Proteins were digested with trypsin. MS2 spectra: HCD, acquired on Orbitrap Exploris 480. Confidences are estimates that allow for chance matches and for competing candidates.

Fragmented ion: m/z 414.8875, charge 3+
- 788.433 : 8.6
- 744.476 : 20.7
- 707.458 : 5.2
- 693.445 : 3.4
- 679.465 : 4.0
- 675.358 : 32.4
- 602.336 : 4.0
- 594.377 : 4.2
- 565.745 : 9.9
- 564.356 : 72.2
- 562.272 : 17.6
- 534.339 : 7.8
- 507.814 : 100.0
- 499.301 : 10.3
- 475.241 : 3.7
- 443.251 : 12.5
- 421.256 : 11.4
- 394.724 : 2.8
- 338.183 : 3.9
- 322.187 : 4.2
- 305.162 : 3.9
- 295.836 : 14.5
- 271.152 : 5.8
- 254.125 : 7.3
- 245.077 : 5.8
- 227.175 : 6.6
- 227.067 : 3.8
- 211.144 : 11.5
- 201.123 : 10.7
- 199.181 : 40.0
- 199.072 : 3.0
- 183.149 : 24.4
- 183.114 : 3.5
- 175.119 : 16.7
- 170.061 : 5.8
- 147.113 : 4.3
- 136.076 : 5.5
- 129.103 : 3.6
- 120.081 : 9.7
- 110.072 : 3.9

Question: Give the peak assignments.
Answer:
- 110.07: imm H
- 136.08: imm Y
- 175.12: y(1)
- 227.07: b(2)-H2O
- 245.08: b(2)
- 295.84: y(7)+++
- 338.18: y(5)++
- 394.72: y(6)++
- 443.25: y(7)++
- 475.24: y(3)
- 562.27: y(4)
- 675.36: y(5)

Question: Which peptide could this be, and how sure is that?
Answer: EDIPILSYHR
Match confidence: 99%
Probably co-isolated: LINRPIIVFR/3 at m/z 414.27, with b(2) 227.18, y(2) 322.19, y(3) 421.26, y(4) 534.34, b(6) 707.46, y(6) 744.48